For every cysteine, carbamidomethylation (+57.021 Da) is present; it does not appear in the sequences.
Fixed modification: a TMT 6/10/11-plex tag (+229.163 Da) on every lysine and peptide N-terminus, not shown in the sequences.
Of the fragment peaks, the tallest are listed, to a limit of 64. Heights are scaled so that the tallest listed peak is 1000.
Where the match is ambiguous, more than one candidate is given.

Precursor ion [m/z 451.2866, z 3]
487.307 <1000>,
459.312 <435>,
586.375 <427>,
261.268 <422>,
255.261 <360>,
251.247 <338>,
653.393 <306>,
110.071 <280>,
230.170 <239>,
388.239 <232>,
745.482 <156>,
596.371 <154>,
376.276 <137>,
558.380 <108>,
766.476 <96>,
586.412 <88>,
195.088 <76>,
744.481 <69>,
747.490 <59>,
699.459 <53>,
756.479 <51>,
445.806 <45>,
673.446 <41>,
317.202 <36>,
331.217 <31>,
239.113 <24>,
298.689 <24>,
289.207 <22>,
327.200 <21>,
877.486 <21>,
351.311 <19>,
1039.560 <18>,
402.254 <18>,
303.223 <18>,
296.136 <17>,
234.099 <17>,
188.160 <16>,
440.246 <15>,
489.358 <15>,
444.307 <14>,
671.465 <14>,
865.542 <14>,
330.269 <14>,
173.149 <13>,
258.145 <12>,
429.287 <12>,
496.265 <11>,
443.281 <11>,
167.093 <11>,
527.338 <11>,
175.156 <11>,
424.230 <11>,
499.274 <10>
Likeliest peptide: TGVVIGHT(-h2o)K
Confidence: 90%
Error: -0.7 ppm
Explained intensity: 66%
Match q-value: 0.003
From protein: Profilin (MGAL_10B041021, A0A8B6FT25)
Protein positions: 107-115
Assignments:
110.071 → immonium H
167.093 → internal GH-CO
195.088 → internal GH
230.170 → intact tag
298.689 → y3^2+
303.223 → a1
327.200 → y4^2+
331.217 → b1
376.276 → y1
388.239 → b2
459.312 → y2
487.307 → b3
558.380 → a4
586.375 → b4
596.371 → y3
653.393 → y4
671.465 → a5
699.459 → b5
756.479 → b6
766.476 → y5
865.542 → y6

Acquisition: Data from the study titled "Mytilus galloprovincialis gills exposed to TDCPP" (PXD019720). Organism: Mytilus galloprovincialis. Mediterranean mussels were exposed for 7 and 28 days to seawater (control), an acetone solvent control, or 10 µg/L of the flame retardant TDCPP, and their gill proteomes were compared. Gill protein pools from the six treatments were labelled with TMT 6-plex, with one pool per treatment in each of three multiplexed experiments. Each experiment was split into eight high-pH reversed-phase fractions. Digest: trypsin. Instrument: LTQ Orbitrap Elite.